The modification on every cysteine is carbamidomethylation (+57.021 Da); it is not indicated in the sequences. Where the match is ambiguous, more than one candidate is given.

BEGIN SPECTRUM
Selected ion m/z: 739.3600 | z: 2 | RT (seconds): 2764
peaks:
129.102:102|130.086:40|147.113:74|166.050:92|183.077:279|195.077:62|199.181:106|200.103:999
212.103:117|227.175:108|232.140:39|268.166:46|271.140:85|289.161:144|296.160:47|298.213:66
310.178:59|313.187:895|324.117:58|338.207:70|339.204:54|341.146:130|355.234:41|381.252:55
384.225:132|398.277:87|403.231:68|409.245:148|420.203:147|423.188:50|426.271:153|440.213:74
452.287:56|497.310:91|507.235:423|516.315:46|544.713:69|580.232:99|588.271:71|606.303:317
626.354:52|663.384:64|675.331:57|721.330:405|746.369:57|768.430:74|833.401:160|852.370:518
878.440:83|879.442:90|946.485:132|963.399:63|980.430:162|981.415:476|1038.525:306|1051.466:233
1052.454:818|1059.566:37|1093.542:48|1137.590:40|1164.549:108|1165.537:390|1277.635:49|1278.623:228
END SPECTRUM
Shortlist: {"AQLLAQ[Deamidated]MDVSMGGR": "very high, 99%"}
Mods: deamidation on Q6
Monoisotopic mass: 1476.7065 Da
Explained intensity: 67%
Bonds covered: 11 of 13
Species: Homo sapiens
Neutral mass: 1476.705 Da
Order not shown by the fragments: A1-Q2, G13-R14
Identified fragments: b2 (200.103); b3 (313.187); y10 (1052.454); y8 (852.370); y9 (981.415); y5 (507.235); y7 (721.330); y11 (1165.537); y6 (606.303); b2-17 (183.077); y12 (1278.623); b4 (426.271); b4-17 (409.245); y4 (420.203); y3 (289.161); int. LL (227.175); int. LL-28 (199.181); b5 (497.310); a4 (398.277); int. LLA (298.213); y9-18 (963.399); b6 (626.354); b3-17 (296.160); int. QLL (355.234); y2 (232.140)

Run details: The sample under study is from Homo sapiens. The digesting enzyme was trypsin. MS/MS fragmentation: HCD.